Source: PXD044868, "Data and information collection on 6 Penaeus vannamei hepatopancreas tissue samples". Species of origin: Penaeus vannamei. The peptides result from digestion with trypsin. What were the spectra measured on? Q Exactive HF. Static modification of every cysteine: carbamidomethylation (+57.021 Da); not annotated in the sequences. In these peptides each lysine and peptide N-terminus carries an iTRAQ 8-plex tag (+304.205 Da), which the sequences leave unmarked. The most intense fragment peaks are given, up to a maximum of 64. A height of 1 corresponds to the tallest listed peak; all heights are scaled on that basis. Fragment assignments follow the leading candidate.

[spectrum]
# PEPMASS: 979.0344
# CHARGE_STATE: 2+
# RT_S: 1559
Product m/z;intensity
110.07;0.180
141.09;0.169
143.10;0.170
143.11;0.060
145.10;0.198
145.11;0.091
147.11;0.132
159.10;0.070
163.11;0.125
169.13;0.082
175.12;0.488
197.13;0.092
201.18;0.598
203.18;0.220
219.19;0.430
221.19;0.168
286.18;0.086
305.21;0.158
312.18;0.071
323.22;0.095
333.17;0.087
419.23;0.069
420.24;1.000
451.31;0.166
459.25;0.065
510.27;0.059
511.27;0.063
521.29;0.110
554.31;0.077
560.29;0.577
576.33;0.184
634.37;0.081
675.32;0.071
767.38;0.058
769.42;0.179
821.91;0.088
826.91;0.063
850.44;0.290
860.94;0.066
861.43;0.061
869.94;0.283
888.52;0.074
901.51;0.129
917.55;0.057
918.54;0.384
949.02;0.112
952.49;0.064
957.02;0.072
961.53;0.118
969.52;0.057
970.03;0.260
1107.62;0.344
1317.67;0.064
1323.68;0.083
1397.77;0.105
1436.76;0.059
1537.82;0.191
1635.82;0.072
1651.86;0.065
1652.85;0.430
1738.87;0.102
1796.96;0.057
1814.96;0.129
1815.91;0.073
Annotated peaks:
175.12 y1
312.18 y2
459.25 y3
560.29 y4
675.32 y5
1107.62 y6
554.31 y6²⁺
1323.68 y8
1436.76 y9
1537.82 y10
769.42 y10²⁺
420.24 b1
521.29 b2
634.37 b3
850.44 b5
1397.77 b7
970.03 prec-H2O²⁺
110.07 immonium H
Leading candidate: DTLTDKDTFHR
Assignment confidence: 99%
Also possible: none found
Mods: only the fixed ones
Formula: C71[13C]14H137N23[15N]2O27
Calculated monoisotopic mass: 1956.0526 Da
Precursor error: +0.8 ppm
Explained intensity: 40%
Backbone bonds with an ion: 9 of 10
Protein match: Integrin alpha 8 (C7M84_014185, A0A3R7QHL0)
Taxon: Penaeus vannamei
Neutral mass: 1956.054 Da
Order taken from the database: T4-D5